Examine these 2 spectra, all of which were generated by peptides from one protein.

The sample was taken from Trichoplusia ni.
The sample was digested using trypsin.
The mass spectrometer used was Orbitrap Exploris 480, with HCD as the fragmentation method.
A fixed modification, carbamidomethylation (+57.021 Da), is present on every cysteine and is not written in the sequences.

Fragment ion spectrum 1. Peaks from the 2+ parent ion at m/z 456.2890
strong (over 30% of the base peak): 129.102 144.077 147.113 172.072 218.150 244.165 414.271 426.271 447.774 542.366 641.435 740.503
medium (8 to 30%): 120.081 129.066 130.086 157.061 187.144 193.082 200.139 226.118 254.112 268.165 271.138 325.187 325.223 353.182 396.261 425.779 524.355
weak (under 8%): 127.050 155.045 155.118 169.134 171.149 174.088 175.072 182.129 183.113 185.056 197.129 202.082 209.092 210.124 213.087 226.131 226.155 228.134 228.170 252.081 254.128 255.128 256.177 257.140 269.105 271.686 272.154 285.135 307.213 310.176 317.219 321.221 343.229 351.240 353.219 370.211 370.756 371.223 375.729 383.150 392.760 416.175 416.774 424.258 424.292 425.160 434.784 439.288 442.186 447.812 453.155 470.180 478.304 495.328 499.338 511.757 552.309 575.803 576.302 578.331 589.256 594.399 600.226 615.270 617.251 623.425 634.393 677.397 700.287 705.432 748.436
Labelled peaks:
147.113 y1
218.150 y2
317.219 y3
414.271 y4
542.366 y5
271.686 y5++
641.435 y6
321.221 y6++
740.503 y7
370.756 y7++
172.072 b1
271.138 b2
370.211 b3
129.102 y1-H2O
130.086 y1-NH3
200.139 y2-H2O
396.261 y4-H2O
254.112 b2-NH3
353.182 b3-NH3
578.331 b5-NH3
677.397 b6-NH3
748.436 b7-NH3
144.077 a1
447.774 p-NH3++
169.134 internal-PV-CO
197.129 internal-PV
226.155 internal-KP
228.170 internal-VK
268.165 internal-PVA
325.223 internal-VKP
424.292 internal-VVKP
Assignment: [+43.0058]-QVVKPVAK
Confidence: 0.85
Other possibilities: anything else (confidence 0.15)

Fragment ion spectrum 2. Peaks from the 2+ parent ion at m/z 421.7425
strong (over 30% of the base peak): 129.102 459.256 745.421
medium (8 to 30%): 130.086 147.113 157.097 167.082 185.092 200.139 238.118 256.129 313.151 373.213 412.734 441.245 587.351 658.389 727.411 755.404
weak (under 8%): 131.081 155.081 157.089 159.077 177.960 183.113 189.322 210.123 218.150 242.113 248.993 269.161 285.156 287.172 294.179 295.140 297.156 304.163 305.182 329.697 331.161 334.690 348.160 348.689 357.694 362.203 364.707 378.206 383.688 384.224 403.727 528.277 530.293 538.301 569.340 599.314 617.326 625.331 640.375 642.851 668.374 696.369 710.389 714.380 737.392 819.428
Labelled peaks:
147.113 y1
218.150 y2
305.182 y3
362.203 y4
459.256 y5
587.351 y6
294.179 y6++
658.389 y7
329.697 y7++
745.421 y8
373.213 y8++
185.092 b2
256.129 b3
384.224 b4
538.301 b6
625.331 b7
696.369 b8
348.689 b8++
129.102 y1-H2O
130.086 y1-NH3
200.139 y2-H2O
287.172 y3-H2O
441.245 y5-H2O
569.340 y6-H2O
640.375 y7-H2O
727.411 y8-H2O
167.082 b2-H2O
238.118 b3-H2O
304.163 b7-H2O++
157.097 a2
668.374 a8
412.734 p-H2O++
131.081 internal-SA-CO
155.081 internal-PG
159.077 internal-SA
242.113 internal-PGS
313.151 internal-PGSA
Assignment: PSAKPGSAK
Confidence: 0.90
Other possibilities: nothing close

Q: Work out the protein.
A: 60S ribosomal protein L23a (LOC113507000, A0A7E5WZK0).

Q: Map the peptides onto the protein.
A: PSAKPGSAK (98-106), QVVKPVAK (155-162).

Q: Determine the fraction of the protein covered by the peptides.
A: 6% (17 of 298 residues).